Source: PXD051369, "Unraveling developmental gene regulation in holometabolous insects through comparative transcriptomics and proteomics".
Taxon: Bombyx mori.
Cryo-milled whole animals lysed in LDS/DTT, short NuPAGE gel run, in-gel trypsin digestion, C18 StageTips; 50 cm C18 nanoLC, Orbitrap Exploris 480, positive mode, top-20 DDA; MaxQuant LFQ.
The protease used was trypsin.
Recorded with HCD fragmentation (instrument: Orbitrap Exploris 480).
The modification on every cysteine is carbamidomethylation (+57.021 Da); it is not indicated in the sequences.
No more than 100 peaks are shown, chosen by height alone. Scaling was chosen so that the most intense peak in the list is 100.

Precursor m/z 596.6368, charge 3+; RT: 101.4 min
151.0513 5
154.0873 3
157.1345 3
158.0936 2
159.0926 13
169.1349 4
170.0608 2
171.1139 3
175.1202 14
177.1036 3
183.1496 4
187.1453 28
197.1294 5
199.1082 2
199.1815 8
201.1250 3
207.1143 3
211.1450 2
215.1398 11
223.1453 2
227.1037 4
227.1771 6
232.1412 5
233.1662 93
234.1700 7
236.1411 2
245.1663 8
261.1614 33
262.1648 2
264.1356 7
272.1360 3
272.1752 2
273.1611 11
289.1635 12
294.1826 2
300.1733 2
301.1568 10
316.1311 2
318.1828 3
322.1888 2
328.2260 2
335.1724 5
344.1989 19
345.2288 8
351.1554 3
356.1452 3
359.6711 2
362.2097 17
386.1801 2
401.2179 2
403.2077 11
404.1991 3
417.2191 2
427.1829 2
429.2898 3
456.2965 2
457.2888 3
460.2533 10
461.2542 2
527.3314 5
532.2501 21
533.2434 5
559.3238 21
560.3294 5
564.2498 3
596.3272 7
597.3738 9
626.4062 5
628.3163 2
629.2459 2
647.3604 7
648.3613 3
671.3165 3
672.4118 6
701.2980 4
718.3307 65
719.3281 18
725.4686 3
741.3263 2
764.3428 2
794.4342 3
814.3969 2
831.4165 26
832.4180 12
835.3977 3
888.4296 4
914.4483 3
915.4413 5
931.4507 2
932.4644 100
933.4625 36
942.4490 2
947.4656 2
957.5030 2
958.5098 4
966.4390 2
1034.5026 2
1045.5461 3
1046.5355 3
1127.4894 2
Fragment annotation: {"559.3238": "y5", "175.1202": "y1", "460.2533": "y4", "345.2288": "y3", "199.1815": "a2", "672.4118": "y6", "227.1771": "b2", "560.3294": "y5 iso1", "158.0936": "y1-NH3", "1034.5026": "y9", "461.2542": "y4 iso1", "947.4656": "y8", "328.2260": "b3"}
Plausible peptides:
1) ILTPEEASDCIVDAVR | 0.90
PTMs: only the fixed ones | Precursor error: +6.4 ppm | Matched intensity: 10% | Backbone bonds with an ion: 9 of 15